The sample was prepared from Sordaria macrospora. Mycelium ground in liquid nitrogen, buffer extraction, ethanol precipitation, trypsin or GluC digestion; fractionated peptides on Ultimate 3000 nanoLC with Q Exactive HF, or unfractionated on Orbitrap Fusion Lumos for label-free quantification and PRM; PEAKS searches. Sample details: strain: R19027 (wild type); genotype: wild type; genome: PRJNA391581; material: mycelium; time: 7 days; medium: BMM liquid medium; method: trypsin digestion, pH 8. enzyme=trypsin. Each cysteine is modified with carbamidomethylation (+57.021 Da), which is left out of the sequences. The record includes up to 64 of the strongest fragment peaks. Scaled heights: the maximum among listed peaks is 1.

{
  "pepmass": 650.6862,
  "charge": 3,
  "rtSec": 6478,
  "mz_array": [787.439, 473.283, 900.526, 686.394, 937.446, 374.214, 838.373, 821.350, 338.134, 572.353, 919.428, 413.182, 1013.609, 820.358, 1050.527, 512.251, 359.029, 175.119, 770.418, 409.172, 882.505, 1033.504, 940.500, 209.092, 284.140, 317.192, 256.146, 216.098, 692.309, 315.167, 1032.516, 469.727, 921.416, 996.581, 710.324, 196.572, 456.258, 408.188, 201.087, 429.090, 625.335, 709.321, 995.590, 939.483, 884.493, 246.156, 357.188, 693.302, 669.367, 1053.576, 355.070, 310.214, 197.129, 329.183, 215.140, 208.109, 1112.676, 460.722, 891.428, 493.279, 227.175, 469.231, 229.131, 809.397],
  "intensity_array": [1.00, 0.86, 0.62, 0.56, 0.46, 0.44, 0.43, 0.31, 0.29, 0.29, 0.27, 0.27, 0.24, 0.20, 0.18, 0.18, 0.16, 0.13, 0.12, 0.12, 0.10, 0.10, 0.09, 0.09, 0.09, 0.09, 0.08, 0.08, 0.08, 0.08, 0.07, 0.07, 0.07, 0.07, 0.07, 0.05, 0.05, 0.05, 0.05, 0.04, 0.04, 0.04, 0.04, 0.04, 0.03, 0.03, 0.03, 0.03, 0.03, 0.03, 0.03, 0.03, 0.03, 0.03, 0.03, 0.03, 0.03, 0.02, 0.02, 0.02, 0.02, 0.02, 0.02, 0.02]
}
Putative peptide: QPEAPWEVILTNVVGAAR
How sure: confident, 99%
Modified residues: none | Formula: C88H140N24O26 | Theoretical neutral mass: 1949.0371 Da | Precursor error: -0.1 ppm | Matched intensity: 89% | Cleavages seen: 11 of 17 | Protein: Hcy-binding domain-containing protein (SMACR_01479, A0A8S8ZT91) | Protein positions: 300-317 | Stretches of unproven order: Q1-E7
Assignments:
- y1, 175.119
- int. LT-H2O, 197.129
- int. EA, 201.087
- b2-H2O, 208.109
- b2-NH3, 209.092
- int. LT, 215.140
- int. TN, 216.098
- int. IL, 227.175
- y2-NH3, 229.131
- y2, 246.156
- int. PW-CO, 256.146
- int. PW, 284.140
- int. TNV, 315.167
- y3, 317.192
- int. LTN, 329.183
- b3-NH3, 338.134
- y4-NH3, 357.188
- y4, 374.214
- b4-H2O, 408.188
- b4-NH3, 409.172
- int. PWE, 413.182
- y5-NH3, 456.258
- y5, 473.283
- int. PWEV, 512.251
- y6, 572.353
- int. PWEVI, 625.335
- y7-NH3, 669.367
- y7, 686.394
- b6-NH3, 692.309
- y8-NH3, 770.418
- y8, 787.439
- b7-H2O, 820.358
- b7-NH3, 821.350
- b7, 838.373
- y9, 900.526
- b8-H2O, 919.428
- b8, 937.446
- y10-H2O, 995.590
- y10-NH3, 996.581
- y10, 1013.609
- b9-H2O, 1032.516
- b9-NH3, 1033.504
- b9, 1050.527
- y11, 1112.676